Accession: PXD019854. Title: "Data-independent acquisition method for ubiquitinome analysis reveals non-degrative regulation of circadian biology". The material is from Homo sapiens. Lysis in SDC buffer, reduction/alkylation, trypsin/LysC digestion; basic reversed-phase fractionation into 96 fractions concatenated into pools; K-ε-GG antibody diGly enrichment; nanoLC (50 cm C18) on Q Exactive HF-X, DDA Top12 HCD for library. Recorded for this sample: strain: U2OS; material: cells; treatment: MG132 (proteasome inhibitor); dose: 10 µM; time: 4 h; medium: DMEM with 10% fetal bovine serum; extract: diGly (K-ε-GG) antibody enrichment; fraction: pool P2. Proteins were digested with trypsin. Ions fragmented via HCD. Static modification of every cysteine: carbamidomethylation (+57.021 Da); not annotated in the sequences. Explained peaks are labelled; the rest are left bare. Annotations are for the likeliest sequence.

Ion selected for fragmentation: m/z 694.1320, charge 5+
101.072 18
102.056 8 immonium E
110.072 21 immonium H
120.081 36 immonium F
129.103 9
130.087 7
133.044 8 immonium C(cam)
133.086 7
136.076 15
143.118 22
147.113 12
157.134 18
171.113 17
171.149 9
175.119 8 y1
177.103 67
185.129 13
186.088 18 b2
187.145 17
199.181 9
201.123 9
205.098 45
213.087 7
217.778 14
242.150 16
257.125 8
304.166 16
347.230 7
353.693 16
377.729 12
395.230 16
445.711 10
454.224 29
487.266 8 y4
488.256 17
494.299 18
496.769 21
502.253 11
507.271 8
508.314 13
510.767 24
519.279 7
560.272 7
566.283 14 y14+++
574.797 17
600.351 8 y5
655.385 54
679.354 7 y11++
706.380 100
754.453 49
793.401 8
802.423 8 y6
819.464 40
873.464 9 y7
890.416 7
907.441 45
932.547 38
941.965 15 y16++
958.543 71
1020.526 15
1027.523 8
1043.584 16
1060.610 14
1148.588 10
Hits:
  ANEFHDVNCEVVAVSVDSHFSHLAW(+15.99)INTPR [0.40]
  another sequence or form [0.60]
Precursor neutral mass: 3465.624 Da